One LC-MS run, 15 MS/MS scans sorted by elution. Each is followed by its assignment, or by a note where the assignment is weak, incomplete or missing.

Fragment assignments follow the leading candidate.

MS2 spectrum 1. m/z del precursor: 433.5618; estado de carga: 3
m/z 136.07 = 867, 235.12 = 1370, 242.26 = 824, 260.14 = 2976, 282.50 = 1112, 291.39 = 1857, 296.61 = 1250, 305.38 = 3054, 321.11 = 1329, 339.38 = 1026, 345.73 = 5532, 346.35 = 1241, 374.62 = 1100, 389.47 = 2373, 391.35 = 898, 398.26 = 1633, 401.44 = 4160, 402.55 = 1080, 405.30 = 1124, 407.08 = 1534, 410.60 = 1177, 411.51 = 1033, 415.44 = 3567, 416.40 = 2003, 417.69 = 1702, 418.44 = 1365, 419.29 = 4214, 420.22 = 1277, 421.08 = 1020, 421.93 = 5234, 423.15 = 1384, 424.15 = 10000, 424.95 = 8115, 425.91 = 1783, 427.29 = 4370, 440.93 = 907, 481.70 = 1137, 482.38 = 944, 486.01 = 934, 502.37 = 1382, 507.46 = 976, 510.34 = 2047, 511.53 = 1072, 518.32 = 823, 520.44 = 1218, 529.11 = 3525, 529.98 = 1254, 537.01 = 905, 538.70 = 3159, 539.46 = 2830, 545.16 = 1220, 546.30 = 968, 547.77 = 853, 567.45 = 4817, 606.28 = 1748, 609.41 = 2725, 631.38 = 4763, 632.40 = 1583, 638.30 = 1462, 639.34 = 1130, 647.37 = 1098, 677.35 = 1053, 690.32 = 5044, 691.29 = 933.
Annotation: 419.29 y3 +EDR | 518.32 y4 +V | 690.32 y6 +N(+0.98)G | 345.73 y6++ | 424.15 y8++ +GV | 529.11 y10++ +PN | 242.26 b2 +KI | 339.38 b3 +P | 510.34 b5 +NG | 609.41 b6 +V | 305.38 b6++ | 391.35 b8++ +N(+0.98)G | 440.93 b9++ +V | 420.22 y3 13C | 691.29 y6 13C
Leading candidate: KIPNGVN(+0.98)GVEDR
How sure: very likely
Molecular formula: C54H91N17O20
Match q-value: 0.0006
Neutral mass: 1297.664 Da

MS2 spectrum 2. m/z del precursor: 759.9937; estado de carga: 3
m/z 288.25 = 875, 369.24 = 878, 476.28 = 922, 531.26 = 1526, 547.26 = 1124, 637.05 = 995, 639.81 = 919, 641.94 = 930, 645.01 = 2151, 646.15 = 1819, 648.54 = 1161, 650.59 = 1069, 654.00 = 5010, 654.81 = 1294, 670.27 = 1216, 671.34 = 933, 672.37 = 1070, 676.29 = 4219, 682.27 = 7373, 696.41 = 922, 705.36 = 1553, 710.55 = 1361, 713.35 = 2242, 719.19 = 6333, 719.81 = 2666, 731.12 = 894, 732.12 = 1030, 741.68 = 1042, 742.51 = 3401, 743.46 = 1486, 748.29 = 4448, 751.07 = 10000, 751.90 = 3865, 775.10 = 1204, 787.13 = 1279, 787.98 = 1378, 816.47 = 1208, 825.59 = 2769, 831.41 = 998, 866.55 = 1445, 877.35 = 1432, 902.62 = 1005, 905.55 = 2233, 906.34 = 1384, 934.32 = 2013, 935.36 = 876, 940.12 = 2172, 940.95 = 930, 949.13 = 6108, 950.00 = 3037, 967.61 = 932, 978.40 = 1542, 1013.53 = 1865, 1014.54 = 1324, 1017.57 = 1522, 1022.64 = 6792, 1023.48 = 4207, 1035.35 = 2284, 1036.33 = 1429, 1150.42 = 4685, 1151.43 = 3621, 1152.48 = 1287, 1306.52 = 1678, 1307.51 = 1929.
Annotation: 476.28 y4 | 547.26 y5 +A | 648.54 y6 +T | 705.36 y7 +G | 877.35 y9 +GD | 978.40 y10 +T | 775.10 y15++ | 825.59 y16++ +T | 905.55 y17++ +C(+57.02) | 949.13 y18++ +S | 1022.64 y19++ +F | 682.27 y19+++ | 866.55 b16++ | 967.61 b18++ +AM | 641.94 b11-H2O++
Leading candidate: AYFSC(+57.02)TSAHTC(+71.04)TGDGTAMVAR
How sure: very likely
Molecular formula: C93H144N28O33S3
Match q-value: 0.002
Neutral mass: 2276.959 Da

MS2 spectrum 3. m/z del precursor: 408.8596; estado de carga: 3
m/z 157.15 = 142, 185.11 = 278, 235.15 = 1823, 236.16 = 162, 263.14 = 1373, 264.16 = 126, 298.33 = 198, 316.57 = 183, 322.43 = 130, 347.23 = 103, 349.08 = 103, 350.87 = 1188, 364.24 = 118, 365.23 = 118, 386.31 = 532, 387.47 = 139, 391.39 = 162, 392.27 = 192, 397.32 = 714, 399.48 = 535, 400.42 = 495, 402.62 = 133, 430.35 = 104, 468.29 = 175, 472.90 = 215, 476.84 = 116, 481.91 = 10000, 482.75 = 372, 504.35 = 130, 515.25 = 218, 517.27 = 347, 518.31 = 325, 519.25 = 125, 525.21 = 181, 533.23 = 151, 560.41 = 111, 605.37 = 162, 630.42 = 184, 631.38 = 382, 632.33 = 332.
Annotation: 386.31 y3 +PNR | 515.25 y4 +E | 350.87 y6++ +GK | 481.91 y8++ +FN(+0.98) | 263.14 b2 +DF | 472.90 y8-H2O++ | 235.15 a2 | 387.47 y3 13C
Leading candidate: DFFN(+0.98)GKEPNR
How sure: near certain
Molecular formula: C54H77N15O18
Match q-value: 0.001
Neutral mass: 1223.557 Da

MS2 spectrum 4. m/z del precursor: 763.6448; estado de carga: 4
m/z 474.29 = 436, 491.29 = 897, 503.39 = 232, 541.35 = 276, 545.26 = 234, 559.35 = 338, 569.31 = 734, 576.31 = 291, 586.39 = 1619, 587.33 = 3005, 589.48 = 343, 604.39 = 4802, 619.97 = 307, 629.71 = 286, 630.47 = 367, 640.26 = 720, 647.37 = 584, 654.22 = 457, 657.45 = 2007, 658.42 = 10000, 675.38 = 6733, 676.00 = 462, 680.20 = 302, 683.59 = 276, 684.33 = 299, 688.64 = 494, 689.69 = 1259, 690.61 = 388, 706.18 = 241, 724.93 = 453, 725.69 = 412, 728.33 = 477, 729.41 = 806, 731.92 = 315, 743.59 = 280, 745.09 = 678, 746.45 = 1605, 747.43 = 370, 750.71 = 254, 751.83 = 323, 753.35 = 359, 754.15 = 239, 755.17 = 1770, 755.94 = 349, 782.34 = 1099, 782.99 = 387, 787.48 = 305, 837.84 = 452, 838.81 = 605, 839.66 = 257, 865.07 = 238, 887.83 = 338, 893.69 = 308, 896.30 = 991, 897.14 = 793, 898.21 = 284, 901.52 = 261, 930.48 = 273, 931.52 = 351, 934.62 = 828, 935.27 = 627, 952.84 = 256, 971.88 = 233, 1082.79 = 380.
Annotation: 541.35 y5 | 934.62 y8 +QHK | 689.69 y13++ | 782.34 y15++ +N(+0.98)A | 896.30 y17++ +DL | 647.37 b5
Leading candidate: KIYQNIQDGSLDLN(+0.98)AAESGVQHKPATPR
How sure: long shot
Neutral mass: 3050.550 Da

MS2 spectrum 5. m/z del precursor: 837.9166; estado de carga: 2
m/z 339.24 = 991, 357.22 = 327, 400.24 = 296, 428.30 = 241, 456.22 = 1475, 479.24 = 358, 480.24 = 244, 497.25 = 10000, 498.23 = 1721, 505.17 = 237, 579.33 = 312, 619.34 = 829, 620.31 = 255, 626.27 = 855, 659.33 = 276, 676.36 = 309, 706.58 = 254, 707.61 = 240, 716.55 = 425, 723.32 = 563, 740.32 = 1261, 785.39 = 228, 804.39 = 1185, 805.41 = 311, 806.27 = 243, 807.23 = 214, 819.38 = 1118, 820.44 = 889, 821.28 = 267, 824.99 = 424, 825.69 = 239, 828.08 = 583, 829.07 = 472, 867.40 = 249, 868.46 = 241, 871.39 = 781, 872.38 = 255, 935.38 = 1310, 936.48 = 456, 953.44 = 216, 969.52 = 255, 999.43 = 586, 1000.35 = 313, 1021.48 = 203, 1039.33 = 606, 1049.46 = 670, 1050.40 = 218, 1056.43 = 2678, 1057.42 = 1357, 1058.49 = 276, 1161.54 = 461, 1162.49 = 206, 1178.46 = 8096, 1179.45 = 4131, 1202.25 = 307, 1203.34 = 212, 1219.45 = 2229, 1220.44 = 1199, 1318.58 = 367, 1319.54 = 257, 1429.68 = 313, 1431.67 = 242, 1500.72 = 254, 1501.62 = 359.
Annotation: 400.24 y4 | 497.25 y5 +P | 626.27 y6 +E | 740.32 y7 +N | 871.39 y8 +M | 999.43 y9 +Q | 1056.43 y10 +G | 1219.45 y11 +Y | 1318.58 y12 +V | 1431.67 y13 +L | 357.22 b3 +(+57.02)-VSL | 456.22 b4 +V | 619.34 b5 +Y | 676.36 b6 +G | 804.39 b7 +Q | 935.38 b8 +M | 1049.46 b9 +N | 1178.46 b10 +E | 1429.68 b13 +PPG | 479.24 y5-H2O | 723.32 y7-NH3 | 1039.33 y10-NH3 | 1501.62 y14-NH3 | 339.24 b3-H2O | 1161.54 b10-NH3 | 428.30 a4 | 1021.48 a9 | 498.23 y5 13C | 620.31 b5 13C | 805.41 b7 13C | 872.38 y8 13C | 936.48 b8 13C | 1000.35 y9 13C | 1050.40 b9 13C | 1057.42 y10 13C | 1162.49 b10-NH3 13C | 1179.45 b10 13C | 1220.44 y11 13C | 1319.54 y12 13C
Leading candidate: (+57.02)-VSLVYGQMNEPPGAR
How sure: likely
Neutral mass: 1673.819 Da

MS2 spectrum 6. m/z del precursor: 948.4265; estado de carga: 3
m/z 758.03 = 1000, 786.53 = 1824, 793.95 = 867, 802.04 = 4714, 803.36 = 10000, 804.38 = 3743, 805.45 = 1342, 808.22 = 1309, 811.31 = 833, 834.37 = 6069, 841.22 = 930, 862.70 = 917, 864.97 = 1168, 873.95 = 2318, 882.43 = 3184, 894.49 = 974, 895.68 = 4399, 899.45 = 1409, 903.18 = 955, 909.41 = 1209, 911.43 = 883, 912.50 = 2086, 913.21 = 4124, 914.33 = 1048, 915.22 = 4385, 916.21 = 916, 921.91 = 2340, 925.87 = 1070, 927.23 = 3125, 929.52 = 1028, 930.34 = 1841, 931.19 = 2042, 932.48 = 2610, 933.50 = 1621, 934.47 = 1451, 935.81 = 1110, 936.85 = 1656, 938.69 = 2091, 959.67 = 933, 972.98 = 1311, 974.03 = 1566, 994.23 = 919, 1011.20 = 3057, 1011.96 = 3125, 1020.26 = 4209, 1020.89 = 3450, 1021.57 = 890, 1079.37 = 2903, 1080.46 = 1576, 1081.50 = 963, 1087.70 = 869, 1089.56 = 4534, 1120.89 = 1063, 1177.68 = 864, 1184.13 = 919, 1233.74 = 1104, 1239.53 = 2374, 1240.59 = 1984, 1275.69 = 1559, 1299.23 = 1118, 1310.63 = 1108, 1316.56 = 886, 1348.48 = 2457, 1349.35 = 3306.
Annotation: 803.36 y7 | 932.48 y8 +E | 1079.37 y9 +F | 1239.53 y10 +C(+57.02) | 1310.63 y11 +A | 1316.56 b11 | 802.04 b14++ +TNA | 1020.26 b17++ +C(+57.02)FE | 804.38 y7 13C | 933.50 y8 13C | 1080.46 y9 13C | 1240.59 y10 13C
Leading candidate: AYHEQMSVQEITNAC(+57.02)FEPSNQMVK as its M+2 isotope
How sure: long shot
Other contenders: AYHEQMSVQEITN(+0.98)AC(+57.02)FEPSNQMVK as its M+1 isotope (long shot); AYHEQ(+0.98)MSVQEITNAC(+57.02)FEPSNQMVK as its M+1 isotope (long shot)
Neutral mass: 2842.258 Da (M+2 peak)

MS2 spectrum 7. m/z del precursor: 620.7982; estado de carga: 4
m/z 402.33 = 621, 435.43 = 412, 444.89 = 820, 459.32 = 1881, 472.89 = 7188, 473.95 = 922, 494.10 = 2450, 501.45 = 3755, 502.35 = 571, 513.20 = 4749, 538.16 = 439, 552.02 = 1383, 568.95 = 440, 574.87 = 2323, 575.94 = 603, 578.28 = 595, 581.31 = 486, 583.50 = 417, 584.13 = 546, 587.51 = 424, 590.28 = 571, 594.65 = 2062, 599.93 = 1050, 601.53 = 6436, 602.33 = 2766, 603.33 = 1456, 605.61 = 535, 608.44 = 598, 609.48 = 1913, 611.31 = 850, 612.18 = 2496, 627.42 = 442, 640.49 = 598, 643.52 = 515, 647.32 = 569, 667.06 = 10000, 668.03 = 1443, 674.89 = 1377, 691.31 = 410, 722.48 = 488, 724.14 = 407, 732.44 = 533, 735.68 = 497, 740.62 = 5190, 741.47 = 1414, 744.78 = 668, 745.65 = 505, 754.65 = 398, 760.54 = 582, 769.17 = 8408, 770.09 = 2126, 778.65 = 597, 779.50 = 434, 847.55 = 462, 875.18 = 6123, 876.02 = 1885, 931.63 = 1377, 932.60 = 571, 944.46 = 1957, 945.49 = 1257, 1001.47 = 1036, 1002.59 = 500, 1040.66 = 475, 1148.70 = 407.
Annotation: 402.33 y4 | 459.32 y5 +G | 732.44 y7 +IC(+57.02) | 847.55 y8 +D | 944.46 y9 +P | 472.89 y9++ | 1001.47 y10 +G | 501.45 y10++ | 574.87 y11++ +F | 640.49 y12++ +M | 608.44 b5 | 552.02 b9++ | 601.53 b10++ +V | 667.06 b11++ +M | 444.89 b11+++ | 740.62 b12++ +F | 494.10 b12+++ | 769.17 b13++ +G | 513.20 b13+++ | 875.18 b15++ +PD | 931.63 b16++ +I | 674.89 b17+++ +C(+57.02) | 590.28 b5-H2O | 945.49 y9 13C | 1002.59 y10 13C
Leading candidate: (+57.02)-KLHGDSPYFVMFGPDIC(+57.02)GPGTK
How sure: toss-up
Other contenders: KLH(+57.02)GDSPYFVMFGPDIC(+57.02)GPGTK (long shot); KLHGD(+57.02)SPYFVMFGPDIC(+57.02)GPGTK (long shot)
Neutral mass: 2479.164 Da

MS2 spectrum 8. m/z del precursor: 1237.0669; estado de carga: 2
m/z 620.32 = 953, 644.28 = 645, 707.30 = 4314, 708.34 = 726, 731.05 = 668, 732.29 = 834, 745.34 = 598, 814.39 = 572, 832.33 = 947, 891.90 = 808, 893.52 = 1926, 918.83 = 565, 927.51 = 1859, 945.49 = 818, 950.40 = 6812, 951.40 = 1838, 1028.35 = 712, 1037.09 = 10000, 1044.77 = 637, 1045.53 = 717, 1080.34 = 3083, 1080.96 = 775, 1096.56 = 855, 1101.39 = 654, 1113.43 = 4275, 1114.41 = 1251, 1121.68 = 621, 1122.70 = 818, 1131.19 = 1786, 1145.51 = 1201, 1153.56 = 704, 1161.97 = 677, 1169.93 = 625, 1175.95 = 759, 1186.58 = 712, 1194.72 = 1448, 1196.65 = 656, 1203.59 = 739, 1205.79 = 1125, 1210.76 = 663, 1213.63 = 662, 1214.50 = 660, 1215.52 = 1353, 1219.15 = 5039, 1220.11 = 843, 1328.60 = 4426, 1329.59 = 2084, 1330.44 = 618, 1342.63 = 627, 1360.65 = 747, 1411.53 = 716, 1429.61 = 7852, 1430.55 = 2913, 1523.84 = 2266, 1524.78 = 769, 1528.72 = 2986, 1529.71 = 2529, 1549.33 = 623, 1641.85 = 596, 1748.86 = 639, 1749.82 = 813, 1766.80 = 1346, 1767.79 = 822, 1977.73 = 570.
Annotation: 620.32 y5 | 707.30 y6 +S | 893.52 y7 +W | 950.40 y8 +G | 1113.43 y9 +Y | 1328.60 y11 +SQ | 1429.61 y12 +T | 1528.72 y13 +V | 1641.85 y14 +I | 1037.09 y17++ +PC(+57.02)C(+71.04) | 1080.34 y18++ +S | 1131.19 y19++ +T | 832.33 b7 | 945.49 b8 +I | 1145.51 b10 +VT | 1360.65 b12 +SQ | 1523.84 b13 +Y | 1766.80 b15 +GW | 1411.53 y12-H2O | 814.39 b7-H2O | 927.51 b8-H2O | 1215.52 b11-NH3 | 1342.63 b12-H2O | 1748.86 b15-H2O | 1749.82 b15-NH3 | 708.34 y6 13C | 951.40 y8 13C | 1114.41 y9 13C | 1329.59 y11 13C | 1430.55 y12 13C | 1524.78 b13 13C | 1529.71 y13 13C | 1767.79 b15 13C
Leading candidate: LVTSPC(+57.02)C(+71.04)IVTSQYGWSANMER
How sure: likely
Neutral mass: 2472.119 Da

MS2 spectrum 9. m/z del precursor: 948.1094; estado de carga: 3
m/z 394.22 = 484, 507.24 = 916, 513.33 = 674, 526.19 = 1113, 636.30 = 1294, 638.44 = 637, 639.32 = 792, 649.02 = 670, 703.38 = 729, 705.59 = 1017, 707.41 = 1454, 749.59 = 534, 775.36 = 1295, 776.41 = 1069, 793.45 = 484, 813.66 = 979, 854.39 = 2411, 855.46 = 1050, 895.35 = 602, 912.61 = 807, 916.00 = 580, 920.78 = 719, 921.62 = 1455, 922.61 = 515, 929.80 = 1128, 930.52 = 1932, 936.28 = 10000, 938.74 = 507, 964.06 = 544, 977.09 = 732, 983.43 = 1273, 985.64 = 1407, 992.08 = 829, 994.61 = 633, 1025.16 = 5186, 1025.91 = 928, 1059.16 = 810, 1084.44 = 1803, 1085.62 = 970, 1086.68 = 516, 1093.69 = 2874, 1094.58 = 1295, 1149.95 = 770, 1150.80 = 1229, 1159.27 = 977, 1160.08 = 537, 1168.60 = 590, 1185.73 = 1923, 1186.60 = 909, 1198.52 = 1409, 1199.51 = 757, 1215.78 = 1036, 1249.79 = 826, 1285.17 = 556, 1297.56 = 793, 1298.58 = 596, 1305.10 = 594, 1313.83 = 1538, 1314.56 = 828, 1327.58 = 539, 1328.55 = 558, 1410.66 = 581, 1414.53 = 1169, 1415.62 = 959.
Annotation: 394.22 y3 +C(+57.02)SK | 507.24 y4 +L | 636.30 y5 +E | 707.41 y6 +A | 854.39 y7 +F | 983.43 y8 +E | 1084.44 y9 +T | 1198.52 y10 +N | 1327.58 y11 +E | 1414.53 y12 +S | 1025.16 y18++ | 1093.69 y19++ +H | 1149.95 y20++ +I | 1185.73 y21++ +A | 1249.79 y22++ +Q | 1285.17 y23++ +A | 1313.83 y24++ +G | 793.45 b8 | 1314.56 b13 | 929.80 b18++ | 994.61 b19++ +E | 526.19 b6-NH3 | 639.32 b7-NH3 | 775.36 b8-H2O | 1297.56 b13-NH3 | 1410.66 b14-NH3 | 985.64 b19-H2O++ | 1059.16 b20-H2O++ | 1215.78 b23-H2O++ | 855.46 y7 13C | 1085.62 y9 13C | 1199.51 y10 13C | 1298.58 b13-NH3 13C | 1328.55 y11 13C | 1415.62 y12 13C
Leading candidate: QSGAQAIHPGYGFLSENTEFAELC(+57.02)SK as its M+1 isotope
How sure: very likely
Molecular formula: C124H185N33O42S
Neutral mass: 2841.306 Da (M+1 peak)

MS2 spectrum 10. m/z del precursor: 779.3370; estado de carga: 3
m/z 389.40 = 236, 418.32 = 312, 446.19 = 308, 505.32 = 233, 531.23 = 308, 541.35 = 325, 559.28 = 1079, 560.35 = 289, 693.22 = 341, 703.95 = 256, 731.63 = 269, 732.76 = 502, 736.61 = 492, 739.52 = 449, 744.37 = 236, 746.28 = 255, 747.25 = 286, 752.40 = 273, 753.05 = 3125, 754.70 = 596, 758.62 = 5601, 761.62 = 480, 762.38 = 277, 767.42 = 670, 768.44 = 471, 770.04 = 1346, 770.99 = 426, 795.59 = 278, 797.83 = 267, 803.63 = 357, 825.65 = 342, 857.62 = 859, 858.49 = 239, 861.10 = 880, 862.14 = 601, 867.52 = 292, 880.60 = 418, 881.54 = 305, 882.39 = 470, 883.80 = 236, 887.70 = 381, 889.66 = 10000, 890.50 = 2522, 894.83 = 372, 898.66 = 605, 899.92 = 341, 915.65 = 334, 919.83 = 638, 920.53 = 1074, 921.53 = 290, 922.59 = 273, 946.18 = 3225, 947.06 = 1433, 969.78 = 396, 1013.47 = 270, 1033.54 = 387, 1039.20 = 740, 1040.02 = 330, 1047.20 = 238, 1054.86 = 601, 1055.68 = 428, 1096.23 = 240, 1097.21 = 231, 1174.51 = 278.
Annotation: none made
Leading candidate: no peptide assigned
Neutral mass: 2334.989 Da

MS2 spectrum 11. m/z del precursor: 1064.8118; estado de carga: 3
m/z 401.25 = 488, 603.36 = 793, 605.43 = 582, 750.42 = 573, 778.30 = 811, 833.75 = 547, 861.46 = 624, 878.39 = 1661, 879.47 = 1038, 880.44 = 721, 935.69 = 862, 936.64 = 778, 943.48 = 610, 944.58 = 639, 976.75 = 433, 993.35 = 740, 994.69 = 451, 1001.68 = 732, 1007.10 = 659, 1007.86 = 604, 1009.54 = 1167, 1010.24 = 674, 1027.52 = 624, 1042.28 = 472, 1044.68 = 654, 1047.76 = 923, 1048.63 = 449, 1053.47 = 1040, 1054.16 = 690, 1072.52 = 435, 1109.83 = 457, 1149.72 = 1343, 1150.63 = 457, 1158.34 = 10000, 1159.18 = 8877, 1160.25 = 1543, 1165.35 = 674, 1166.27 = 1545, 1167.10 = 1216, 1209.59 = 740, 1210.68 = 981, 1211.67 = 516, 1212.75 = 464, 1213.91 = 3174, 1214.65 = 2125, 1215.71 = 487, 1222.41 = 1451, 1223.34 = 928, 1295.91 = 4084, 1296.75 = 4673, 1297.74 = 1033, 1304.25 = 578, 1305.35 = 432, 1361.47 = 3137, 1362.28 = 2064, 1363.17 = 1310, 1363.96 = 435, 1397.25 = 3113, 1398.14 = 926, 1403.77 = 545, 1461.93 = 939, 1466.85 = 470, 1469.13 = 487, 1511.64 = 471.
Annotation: 943.48 y8 | 1072.52 y9 +E | 1466.85 y13 | 1109.83 y20++ | 1158.34 y21++ +P | 1222.41 y22++ +Q | 1295.91 y23++ +F | 1361.47 y24++ +M | 401.25 b3 +C(+57.02)PE(+14.02) | 603.36 b5 +AM | 750.42 b6 +F | 878.39 b7 +Q | 1210.68 b22-H2O++ | 935.69 y17++ or b17++ | 879.47 b7 13C
Leading candidate: C(+57.02)PE(+14.02)AMFQPSFLGMESSGIHETSYNSIMK
How sure: long shot
Neutral mass: 3191.414 Da

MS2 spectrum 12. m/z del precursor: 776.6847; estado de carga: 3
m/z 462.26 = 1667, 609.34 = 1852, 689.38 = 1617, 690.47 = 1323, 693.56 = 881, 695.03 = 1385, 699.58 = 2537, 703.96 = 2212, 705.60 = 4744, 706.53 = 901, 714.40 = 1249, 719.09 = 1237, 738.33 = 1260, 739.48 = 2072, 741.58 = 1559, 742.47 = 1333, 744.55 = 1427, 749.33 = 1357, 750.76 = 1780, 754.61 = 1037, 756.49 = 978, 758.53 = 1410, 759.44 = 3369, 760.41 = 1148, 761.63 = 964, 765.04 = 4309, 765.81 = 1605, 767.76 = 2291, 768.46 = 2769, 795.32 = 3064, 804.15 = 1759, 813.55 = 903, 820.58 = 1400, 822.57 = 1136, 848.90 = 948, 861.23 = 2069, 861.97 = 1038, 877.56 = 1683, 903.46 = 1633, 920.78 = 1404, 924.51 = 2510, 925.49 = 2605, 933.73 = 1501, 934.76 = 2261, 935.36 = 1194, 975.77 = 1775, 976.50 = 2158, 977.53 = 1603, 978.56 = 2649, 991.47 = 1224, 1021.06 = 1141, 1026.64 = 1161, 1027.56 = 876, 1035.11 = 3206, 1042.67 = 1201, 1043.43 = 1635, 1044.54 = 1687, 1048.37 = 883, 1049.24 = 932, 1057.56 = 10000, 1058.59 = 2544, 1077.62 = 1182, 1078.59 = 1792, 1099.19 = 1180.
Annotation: none made
Leading candidate: no reliable match
Neutral mass: 2327.032 Da

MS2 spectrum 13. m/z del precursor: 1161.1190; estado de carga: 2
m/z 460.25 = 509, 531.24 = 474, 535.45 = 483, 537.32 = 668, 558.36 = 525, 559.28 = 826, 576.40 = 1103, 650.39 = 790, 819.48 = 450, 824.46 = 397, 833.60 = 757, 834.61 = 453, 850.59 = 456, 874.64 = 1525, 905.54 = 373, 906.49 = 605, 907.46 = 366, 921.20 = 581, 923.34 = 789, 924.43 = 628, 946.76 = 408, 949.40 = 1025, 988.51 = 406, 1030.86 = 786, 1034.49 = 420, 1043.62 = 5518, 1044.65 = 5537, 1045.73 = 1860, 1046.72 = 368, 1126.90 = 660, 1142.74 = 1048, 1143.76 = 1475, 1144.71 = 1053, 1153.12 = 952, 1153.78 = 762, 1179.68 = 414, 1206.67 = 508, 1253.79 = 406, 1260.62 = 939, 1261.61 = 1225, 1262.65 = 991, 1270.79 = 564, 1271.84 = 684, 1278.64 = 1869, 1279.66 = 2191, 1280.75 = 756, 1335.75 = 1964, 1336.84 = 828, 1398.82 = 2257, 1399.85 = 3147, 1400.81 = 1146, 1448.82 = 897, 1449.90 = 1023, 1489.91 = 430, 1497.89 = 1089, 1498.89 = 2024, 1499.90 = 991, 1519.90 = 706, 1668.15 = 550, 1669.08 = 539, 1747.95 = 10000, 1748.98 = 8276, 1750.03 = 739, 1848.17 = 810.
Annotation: 535.45 y5 | 833.60 y9 | 946.76 y10 +L | 1043.62 y11 +P | 1142.74 y12 +V | 1270.79 y13 +Q | 1398.82 y15 +GA | 1497.89 y16 +V | 949.40 y21++ | 824.46 b8 | 923.34 b9 +V | 1179.68 b12 +GAQ | 1278.64 b13 +V | 1253.79 y13-NH3 | 905.54 b9-H2O | 906.49 b9-NH3 | 1034.49 b11-NH3 | 1260.62 b13-H2O | 1261.61 b13-NH3 | 907.46 b9-NH3 13C | 1262.65 b13-NH3 13C
Leading candidate: NFYGGN(+0.98)GIVGAQVPLGAGIAFGLK
How sure: very likely
Molecular formula: C108H165N27O30
Neutral mass: 2320.223 Da

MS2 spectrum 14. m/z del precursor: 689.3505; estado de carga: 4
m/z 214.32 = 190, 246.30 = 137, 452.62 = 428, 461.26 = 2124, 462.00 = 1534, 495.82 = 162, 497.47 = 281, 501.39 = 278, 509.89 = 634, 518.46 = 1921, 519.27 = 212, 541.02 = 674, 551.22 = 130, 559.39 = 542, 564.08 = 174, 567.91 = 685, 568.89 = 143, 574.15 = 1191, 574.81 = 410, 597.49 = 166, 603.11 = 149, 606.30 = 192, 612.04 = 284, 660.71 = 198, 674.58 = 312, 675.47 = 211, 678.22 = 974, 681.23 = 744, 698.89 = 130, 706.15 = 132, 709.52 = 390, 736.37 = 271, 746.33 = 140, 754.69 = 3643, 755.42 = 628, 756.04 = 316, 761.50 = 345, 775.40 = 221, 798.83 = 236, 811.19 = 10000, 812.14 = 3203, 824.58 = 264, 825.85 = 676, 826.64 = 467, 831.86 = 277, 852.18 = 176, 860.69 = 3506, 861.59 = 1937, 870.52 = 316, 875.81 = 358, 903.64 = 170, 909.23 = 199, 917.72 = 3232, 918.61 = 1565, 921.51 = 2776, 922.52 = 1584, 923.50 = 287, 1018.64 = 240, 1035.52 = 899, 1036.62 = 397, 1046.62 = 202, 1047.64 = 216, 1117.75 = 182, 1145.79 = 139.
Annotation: none made
Leading candidate: unknown
Neutral mass: 2753.373 Da

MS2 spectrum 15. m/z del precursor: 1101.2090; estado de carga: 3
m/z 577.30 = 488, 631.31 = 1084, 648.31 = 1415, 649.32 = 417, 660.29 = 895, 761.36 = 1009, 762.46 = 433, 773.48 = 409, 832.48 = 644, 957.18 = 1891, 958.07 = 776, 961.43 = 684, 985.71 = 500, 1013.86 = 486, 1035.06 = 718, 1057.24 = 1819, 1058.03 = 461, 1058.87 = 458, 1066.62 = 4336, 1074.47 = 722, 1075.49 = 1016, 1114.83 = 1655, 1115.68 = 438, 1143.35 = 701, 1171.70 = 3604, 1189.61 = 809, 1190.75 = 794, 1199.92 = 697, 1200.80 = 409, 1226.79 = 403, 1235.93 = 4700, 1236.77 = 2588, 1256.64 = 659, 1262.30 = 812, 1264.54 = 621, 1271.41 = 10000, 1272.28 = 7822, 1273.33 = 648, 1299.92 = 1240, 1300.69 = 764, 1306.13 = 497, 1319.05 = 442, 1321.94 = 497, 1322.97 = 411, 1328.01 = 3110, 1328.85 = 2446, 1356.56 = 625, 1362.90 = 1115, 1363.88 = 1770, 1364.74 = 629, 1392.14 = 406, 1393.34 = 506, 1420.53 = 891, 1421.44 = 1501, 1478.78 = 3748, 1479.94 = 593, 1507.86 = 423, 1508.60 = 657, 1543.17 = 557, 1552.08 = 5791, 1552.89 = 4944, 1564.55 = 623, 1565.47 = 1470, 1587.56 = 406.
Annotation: 660.29 y5 | 773.48 y6 +I | 957.18 y16++ | 1235.93 y21++ | 1271.41 y22++ +A | 1328.01 y23++ +I | 1420.53 y25++ +DA | 1552.08 y27++ +FD | 577.30 b5 | 648.31 b6 +A | 761.36 b7 +I | 832.48 b8 +A | 961.43 b9 +E | 1074.47 b10 +L | 1507.86 b27++ | 1564.55 b28++ +L | 1262.30 y22-H2O++ | 1057.24 y18++ or b19++ | 1114.83 y19++ or b20++ | 1189.61 y10 or b11 | 649.32 b6 13C | 762.46 b7 13C
Leading candidate: (+57.02)-AAFDDAIAELDSLSEESYKDSTLIMQLLR
How sure: toss-up
Other contenders: AAFD(+57.02)DAIAELDSLSEESYKDSTLIMQLLR (long shot)
Neutral mass: 3300.605 Da

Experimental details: Sample: Magallana gigas. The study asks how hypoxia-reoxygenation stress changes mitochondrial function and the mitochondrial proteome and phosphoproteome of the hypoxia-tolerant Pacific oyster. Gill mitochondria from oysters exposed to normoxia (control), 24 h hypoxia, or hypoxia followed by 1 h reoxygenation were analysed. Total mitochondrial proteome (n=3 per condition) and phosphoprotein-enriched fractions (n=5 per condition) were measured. Recorded for this sample: material: gill mitochondria; extract: phosphoprotein-enriched mitochondrial proteins. Digestion was done with trypsin. The fragments were produced by CID. Fragment tolerance: 0.5 m/z.